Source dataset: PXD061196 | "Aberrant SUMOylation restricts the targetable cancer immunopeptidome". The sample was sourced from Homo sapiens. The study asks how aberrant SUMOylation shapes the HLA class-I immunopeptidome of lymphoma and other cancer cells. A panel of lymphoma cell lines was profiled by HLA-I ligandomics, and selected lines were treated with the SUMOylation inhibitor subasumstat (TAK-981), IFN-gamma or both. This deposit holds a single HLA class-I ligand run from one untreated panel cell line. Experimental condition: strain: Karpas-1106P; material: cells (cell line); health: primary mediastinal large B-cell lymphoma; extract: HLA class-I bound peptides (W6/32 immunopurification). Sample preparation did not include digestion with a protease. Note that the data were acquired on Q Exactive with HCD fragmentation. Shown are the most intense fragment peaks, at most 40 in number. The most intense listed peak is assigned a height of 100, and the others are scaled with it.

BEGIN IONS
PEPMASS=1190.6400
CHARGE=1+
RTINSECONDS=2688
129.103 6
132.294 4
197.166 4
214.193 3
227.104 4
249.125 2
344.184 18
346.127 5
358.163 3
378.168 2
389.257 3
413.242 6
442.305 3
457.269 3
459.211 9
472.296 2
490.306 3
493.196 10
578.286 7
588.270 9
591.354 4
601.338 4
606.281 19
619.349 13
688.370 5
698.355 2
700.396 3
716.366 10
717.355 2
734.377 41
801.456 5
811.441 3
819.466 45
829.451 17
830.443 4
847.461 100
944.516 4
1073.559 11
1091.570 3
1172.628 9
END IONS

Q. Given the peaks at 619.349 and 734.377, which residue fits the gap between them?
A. Gap of 115.028 observed, consistent with residue mass 115.027 for aspartate (D).

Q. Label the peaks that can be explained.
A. 214.193 is a(2), 227.104 is internal PE, 249.125 is internal FT, 344.184 is y(3), 346.127 is internal TED, 358.163 is internal EDL, 378.168 is internal FTE, 389.257 is b(3), 457.269 is y(4), 459.211 is internal TEDL, 490.306 is b(4), 493.196 is internal FTED, 591.354 is a(5), 601.338 is b(5)-H2O, 619.349 is b(5), 716.366 is b(6)-H2O, 717.355 is b(6)-NH3, 734.377 is b(6), 819.466 is a(7), 829.451 is b(7)-H2O, 830.443 is b(7)-NH3, 847.461 is b(7), 944.516 is b(8), 1073.559 is b(9), 1172.628 is prec-H2O

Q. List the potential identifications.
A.
1. KIFTEDLPEV, probability 99%

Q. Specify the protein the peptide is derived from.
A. Vam6/Vps39-like protein (VPS39, Q96JC1), residues 571 to 580.

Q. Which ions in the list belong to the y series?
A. y3 and y4.

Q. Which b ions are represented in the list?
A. b3, b4, b5, b6, b7, b8 and b9.

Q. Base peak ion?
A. The ion observed at m/z 847.461 is b(7). It represents the first 7 residues (KIFTEDL), charge 1+.